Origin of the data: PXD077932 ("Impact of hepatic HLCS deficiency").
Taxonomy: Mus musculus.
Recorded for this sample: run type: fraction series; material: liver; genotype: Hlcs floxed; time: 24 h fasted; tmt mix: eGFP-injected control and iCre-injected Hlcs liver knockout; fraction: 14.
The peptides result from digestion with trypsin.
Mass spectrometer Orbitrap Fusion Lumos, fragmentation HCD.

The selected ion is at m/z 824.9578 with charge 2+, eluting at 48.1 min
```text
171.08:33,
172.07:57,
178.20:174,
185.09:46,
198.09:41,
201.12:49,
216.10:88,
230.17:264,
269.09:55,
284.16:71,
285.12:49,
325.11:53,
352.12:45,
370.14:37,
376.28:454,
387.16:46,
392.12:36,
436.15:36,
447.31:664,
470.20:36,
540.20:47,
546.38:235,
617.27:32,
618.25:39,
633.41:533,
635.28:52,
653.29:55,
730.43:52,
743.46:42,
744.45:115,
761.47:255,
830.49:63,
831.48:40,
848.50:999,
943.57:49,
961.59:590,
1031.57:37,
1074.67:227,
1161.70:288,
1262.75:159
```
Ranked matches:
#1 GNNTTSLLSQSVAK(tmt) (high)
Molecular formula: C66[13C]4H122N19[15N]O25
Bonds covered: 11 of 13
Protein: Cytochrome b-c1 complex subunit 2, mitochondrial (Uqcrc2, Q9DB77)
Taxon: Mus musculus
Peaks accounted for: [(172.07, "b2"), (198.09, "internal NT-H2O"), (201.12, "internal SL"), (216.10, "internal NT"), (230.17, "whole tag"), (269.09, "b3-NH3"), (370.14, "b4-NH3"), (376.28, "y1"), (387.16, "b4"), (447.31, "y2"), (470.20, "b5-H2O"), (546.38, "y3"), (633.41, "y4"), (743.46, "y5-H2O"), (744.45, "y5-NH3"), (761.47, "y5"), (830.49, "y6-H2O"), (831.48, "y6-NH3"), (848.50, "y6"), (943.57, "y7-H2O"), (961.59, "y7"), (1074.67, "y8"), (1161.70, "y9"), (1262.75, "y10")]